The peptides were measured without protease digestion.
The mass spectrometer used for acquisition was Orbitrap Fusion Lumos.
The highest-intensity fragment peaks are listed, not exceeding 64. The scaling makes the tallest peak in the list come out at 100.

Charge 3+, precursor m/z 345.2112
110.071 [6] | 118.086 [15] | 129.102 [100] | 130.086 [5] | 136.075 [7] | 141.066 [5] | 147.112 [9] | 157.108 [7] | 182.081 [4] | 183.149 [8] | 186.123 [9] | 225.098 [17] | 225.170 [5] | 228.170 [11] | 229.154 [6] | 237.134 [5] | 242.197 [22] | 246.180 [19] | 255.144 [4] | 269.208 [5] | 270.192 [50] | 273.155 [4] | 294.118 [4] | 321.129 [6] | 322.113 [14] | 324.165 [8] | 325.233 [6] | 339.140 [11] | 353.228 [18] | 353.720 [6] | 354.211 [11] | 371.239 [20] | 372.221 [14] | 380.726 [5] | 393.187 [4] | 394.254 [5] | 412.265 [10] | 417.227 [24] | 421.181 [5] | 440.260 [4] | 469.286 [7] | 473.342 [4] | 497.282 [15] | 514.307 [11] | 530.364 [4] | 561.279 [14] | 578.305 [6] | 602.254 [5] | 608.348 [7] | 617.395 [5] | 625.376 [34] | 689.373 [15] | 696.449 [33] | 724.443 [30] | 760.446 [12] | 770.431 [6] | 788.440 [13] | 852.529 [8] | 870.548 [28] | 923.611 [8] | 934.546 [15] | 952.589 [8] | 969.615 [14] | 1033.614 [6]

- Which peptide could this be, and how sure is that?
  RLM(ox)SGKVKV
Posterior probability: 99%

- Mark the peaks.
  270.192	b2
625.376	b6-64
724.443	b7-64
417.227	b3
242.197	a2
246.180	y2
353.228	b3-64
497.282	b5-64
118.086	y1
689.373	b6
561.279	b5
372.221	internal SGKV
788.440	b7
760.446	a7
228.170	y2-18
1033.614	precursor
229.154	y2-17
770.431	b7-18
617.395	y6
255.144	internal SGK-18
273.155	internal SGK
530.364	y5
473.342	y4
440.260	b4-64

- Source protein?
  Heterogeneous nuclear ribonucleoprotein Q (SYNCRIP, O60506, Homo sapiens), residues 305 to 313 (not unique: other genes encoding it, 1).

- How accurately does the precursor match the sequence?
  With a calculated m/z of 345.2111, the error comes to +0.4 ppm.

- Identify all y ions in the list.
  y1, y2, y4, y5 and y6.